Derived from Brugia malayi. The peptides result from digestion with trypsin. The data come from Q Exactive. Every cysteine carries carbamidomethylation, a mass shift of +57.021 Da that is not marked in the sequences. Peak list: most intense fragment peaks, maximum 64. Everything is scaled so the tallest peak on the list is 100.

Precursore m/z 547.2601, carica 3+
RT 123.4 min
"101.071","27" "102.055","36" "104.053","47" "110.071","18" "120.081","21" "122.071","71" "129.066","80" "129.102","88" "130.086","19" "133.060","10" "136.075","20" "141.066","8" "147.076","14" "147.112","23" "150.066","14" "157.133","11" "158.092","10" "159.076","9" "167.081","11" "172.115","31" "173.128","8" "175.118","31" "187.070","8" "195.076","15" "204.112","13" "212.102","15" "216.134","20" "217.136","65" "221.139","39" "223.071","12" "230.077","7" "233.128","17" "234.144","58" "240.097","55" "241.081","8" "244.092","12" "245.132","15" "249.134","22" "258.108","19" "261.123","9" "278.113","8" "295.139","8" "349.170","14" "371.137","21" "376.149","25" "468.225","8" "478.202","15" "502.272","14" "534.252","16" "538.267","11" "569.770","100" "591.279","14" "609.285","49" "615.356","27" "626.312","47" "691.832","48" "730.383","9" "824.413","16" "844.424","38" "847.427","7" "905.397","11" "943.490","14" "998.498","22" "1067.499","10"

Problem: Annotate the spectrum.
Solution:
ion	m/z
y1 +K	147.112
y2 +S	234.144
y3 +D	349.170
y5 +PY	609.285
y7 +SK	824.413
y9 +DQ	1067.499
y9(2+)	534.252
y10(2+) +A	569.770
y11(2+) +I	626.312
y12(2+) +M	691.832
b2 +EQ	258.108
y1-18	129.102
y1-17	130.086
y2-18	216.134
y5-18	591.279
y8-17(2+)	468.225
b2-18	240.097
b2-17	241.081
b3-18	371.137
a1	102.055
AD-28 internal	159.076
AD internal	187.070
MI-28 internal	217.136
PY-28 internal	233.128
DQ internal	244.092
MI internal	245.132
PY internal	261.123
PYD internal	376.149
imm. Q	101.071
imm. M	104.053
imm. Y	136.075

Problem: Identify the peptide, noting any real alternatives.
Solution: EQMIADQSKPYDSK
Chance of being right: 99%
Close rivals: none close

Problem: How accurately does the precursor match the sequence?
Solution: Since the calculated m/z is 547.2593, the error works out to +1.5 ppm.

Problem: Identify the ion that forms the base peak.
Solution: The ion at m/z 569.770 is y10(2+), corresponding to the last 10 residues (ADQSKPYDSK), charge 2+.